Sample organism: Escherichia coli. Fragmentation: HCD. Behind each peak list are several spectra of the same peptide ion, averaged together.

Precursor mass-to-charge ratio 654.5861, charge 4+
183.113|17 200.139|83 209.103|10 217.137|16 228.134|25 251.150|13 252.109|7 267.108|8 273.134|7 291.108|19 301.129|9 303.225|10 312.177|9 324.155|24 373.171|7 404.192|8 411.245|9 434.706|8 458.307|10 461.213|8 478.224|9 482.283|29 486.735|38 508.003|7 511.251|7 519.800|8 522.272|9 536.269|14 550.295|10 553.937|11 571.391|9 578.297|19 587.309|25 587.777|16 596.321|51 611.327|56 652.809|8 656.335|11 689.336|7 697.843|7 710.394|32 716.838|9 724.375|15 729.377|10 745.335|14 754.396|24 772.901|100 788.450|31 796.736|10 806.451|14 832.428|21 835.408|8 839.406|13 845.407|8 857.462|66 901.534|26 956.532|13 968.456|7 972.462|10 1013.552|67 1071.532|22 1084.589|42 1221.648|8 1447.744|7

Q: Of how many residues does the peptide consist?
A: 24 residues in total.

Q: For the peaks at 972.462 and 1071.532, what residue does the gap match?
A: Delta = 99.070; match: valine (V) (residue mass 99.068).

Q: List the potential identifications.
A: NLGHGIHQDVPPEHAGVFVEAVHR (99%)

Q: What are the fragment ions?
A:
200.139: a2
209.103: int(HA)
228.134: b2
251.150: int(IH)
252.109: int(GHG)
267.108: int(EH)
312.177: y2
324.155: int(PPE)
411.245: y3
461.213: int(PPEH)
478.224: b9-NH3++
482.283: y4
486.735: b9++
511.251: b14+++
536.269: b10++
553.937: b16+++
611.327: y5
689.336: b13-NH3++
697.843: b13++
710.394: y6
724.375: y13++
729.377: b7
772.901: y14++
796.736: y22+++
956.532: y8
972.462: b9
1013.552: y9
1071.532: b10
1084.589: y10
1221.648: y11
1447.744: y13

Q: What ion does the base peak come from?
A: The identity of the m/z 772.901 peak is y14++: the last 14 residues (PPEHAGVFVEAVHR), charge 2+.

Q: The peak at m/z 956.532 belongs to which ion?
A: m/z 956.532, ion y8, the last 8 residues (VFVEAVHR), charge 1+.

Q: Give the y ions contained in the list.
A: y2, y3, y4, y5, y6, y8, y9, y10, y11, y13, y14 and y22.